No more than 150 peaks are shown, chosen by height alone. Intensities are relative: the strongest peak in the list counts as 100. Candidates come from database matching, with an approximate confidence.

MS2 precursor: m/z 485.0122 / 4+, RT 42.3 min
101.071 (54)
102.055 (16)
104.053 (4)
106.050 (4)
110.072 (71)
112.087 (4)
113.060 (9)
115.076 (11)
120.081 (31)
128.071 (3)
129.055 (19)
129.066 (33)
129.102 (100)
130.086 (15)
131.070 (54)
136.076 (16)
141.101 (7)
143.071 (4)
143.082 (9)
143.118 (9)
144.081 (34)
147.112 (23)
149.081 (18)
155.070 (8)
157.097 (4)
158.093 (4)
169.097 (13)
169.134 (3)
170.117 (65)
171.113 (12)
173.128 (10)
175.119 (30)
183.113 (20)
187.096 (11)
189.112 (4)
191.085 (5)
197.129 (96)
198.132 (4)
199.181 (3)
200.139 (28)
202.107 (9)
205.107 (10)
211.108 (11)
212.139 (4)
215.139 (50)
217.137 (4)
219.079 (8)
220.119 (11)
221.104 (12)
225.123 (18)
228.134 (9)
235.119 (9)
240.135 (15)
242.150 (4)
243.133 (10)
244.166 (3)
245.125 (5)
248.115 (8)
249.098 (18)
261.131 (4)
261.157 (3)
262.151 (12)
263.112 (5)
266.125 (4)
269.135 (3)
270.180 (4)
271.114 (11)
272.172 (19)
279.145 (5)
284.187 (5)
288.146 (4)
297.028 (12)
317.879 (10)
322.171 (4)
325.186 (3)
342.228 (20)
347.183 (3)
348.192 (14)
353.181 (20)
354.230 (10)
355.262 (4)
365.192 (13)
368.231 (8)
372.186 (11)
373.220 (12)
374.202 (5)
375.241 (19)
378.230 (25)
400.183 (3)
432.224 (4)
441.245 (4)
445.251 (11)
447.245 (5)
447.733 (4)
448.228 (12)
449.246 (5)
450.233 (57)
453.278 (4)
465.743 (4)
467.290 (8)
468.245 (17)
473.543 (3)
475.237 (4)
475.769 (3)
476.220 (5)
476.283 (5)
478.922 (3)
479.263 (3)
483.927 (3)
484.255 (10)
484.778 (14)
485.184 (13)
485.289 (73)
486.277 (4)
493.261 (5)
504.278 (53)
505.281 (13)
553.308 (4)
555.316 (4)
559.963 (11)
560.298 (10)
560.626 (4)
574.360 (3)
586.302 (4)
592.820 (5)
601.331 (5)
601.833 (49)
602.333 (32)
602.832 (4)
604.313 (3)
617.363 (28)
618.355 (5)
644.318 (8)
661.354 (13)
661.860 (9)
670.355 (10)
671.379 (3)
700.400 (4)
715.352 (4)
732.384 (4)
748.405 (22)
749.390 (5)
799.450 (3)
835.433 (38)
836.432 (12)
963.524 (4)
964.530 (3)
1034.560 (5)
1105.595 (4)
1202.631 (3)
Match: EIQVQHPAAKSMIEISR (almost certain)
Theoretical neutral mass: 1936.0200 Da
Mass error: -0.2 ppm
Share of listed intensity explained: 33%
Neutral mass: 1936.020 Da
Peaks accounted for: y1 175.119; y2 262.151; y3 375.241; y4 504.278; y5 617.363; y6 748.405; y7 835.433; y8 963.524; y9 1034.560; y10 1105.595; y10++ 553.308; y11++ 601.833; y12++ 670.355; y12+++ 447.245; b2 243.133; y1-NH3 158.093; y2-NH3 245.125; y11-H2O++ 592.820; y12-H2O++ 661.354; b2-H2O 225.123; b3-H2O 353.181; a1 102.055; a2 215.139; internal-PAA 240.135; internal-VQH 365.192; internal-PAAK 368.231; internal-PAAKSM 586.302; imm(Q) 101.071; imm(M) 104.053; imm(H) 110.072; imm(R-NH3) 112.087; y4 isotope 505.281; y11++ isotope 602.333; y11++ 2nd isotope 602.832; y12-H2O++ isotope 661.860; y7 isotope 836.432; y8 isotope 964.530

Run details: This one is from Homo sapiens. The sample: material: cells; extract: streptavidin-enriched probe-labelled cysteine peptides; method: light/heavy isotopic azido-biotin labelling, quantification. Enzymatic digestion was performed using trypsin. Fragmentation was carried out by HCD.